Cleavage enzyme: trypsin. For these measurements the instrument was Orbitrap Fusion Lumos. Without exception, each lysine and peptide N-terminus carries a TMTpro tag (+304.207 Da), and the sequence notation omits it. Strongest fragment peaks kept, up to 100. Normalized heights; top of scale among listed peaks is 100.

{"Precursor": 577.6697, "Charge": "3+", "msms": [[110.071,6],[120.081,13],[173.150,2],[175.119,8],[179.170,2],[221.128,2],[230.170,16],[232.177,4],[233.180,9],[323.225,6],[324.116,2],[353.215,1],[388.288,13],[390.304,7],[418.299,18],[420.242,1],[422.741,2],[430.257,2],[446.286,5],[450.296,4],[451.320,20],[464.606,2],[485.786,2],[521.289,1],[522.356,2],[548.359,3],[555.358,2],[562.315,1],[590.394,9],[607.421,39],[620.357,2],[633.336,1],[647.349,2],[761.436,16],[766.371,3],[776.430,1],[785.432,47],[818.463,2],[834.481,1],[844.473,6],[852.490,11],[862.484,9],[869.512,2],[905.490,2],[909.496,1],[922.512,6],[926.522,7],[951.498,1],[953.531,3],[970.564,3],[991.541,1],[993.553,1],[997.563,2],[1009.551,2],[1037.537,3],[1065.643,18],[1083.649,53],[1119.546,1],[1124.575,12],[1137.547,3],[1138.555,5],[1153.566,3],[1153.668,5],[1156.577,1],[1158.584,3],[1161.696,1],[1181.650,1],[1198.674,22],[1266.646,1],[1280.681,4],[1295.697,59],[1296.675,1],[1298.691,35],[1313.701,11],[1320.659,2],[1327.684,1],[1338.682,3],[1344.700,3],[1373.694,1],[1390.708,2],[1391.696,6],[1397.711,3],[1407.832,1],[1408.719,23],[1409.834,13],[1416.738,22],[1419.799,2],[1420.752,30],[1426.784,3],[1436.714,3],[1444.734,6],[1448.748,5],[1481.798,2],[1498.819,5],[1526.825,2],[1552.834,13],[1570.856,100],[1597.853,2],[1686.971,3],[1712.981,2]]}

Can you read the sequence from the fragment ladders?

The neutral mass is 1729.987 Da for the 3+ precursor at m/z 577.6697.

The y series is read from the C-terminus and starts from water plus a proton (19.018):
y1 451.320: +432.302 = K(+304.21)
y2 607.421: +156.101 = R
y4 869.512: +262.091 = a gap that fits D + F, or M + M (order open)
y5 970.564: +101.052 = T
y6 1083.649: +113.085 = L/I
y7 1198.674: +115.025 = D
y8 1313.701: +115.027 = D
From the last y ion to the intact peptide (MH+): 417.29 = L/I with the terminal +304.21

Start at 1.007 (a proton) and follow the b series from the N-terminus:
b1 418.299: +417.292 = L/I with the terminal +304.21
b 761.436: +343.137 = unidentified residues
b 862.484: +101.048 = T
b 1009.551: +147.067 = F
b 1124.575: +115.024 = D
b 1280.681: +156.106 = R
Taking water and the last b ion from MH+ leaves 432.30 = K(+304.21)

Record: peptide IDDLTFDRK, matched; mass 1729.986 Da, calculated. The ladders do not distinguish L from I.

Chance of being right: 0.99
Ions assigned: 451.320: y1, 607.421: y2, 869.512: y4, 970.564: y5, 485.786: y5++, 1083.649: y6, 1198.674: y7, 1313.701: y8, 418.299: b1, 761.436: b4, 862.484: b5, 1009.551: b6, 1124.575: b7, 1280.681: b8, 590.394: y2-NH3, 353.215: y3-NH3++, 852.490: y4-NH3, 953.531: y5-NH3, 1065.643: y6-H2O, 1181.650: y7-NH3, 1295.697: y8-H2O, 1296.675: y8-NH3, 844.473: b5-H2O, 991.541: b6-H2O, 390.304: a1, 620.357: a3, 120.081: immonium F